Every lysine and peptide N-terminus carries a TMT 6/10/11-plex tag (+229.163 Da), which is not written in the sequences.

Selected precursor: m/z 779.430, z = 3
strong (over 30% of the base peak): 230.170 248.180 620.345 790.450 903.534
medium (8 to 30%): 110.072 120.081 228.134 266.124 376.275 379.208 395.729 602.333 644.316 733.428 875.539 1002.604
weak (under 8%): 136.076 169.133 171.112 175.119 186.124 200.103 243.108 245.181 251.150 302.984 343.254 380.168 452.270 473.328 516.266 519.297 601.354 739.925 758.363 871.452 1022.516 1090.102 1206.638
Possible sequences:
* STTTIGLVQALGAHLHQNVF	99%
PTMs: only the fixed ones; Elemental formula: C102[13C]4H171N28[15N]O30; Calculated monoisotopic mass: 2335.2851 Da; Share of listed intensity explained: 74%; Cleavages seen: 9 of 19; Protein match: C-1-tetrahydrofolate synthase, cytoplasmic (MTHFD1, A0A9L0SVF2); Protein's organism: Equus caballus; Measured neutral mass: 2335.268 Da; Specificity: one end was not made by the enzyme; Order taken from the database: S1-T3, A10-L11, G12-L15, H16-F20
Explained peaks: {"y_5": 644.316, "y_9": 1022.516, "y_11": 1206.638, "b_3": 519.297, "b_4": 620.345, "b_5": 733.428, "b_6": 790.450, "b_7": 903.534, "b_8": 1002.604, "b_4-H2O": 602.333, "a_7": 875.539, "int. IG": 171.112, "int. QA": 200.103, "int. VQ": 228.134, "int. QN": 243.108, "int. HL": 251.150, "int. HQ": 266.124, "int. LHQ": 379.208, "int. HQN": 380.168, "int. HLHQ": 516.266, "Imm-H": 110.072, "Imm-F": 120.081, "whole tag": 230.170}

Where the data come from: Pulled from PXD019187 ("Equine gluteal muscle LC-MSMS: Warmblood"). Source organism: Equus caballus. The study asks which molecular changes drive myofibrillar myopathy (MFM) in Warmblood horses. Gluteus medius biopsies from 5 MFM and 4 control Warmblood horses were profiled by TMT10 quantitative proteomics alongside a separate mRNA-seq dataset. Conditions of this sample: strain: Warmblood; material: gluteus medius muscle; mixed groups: myofibrillar myopathy and control horses in one TMT10 set; extract: RIPA buffer protein extract, tryptic peptides. Proteins were subjected to digestion with trypsin. Which instrument? Q Exactive HF.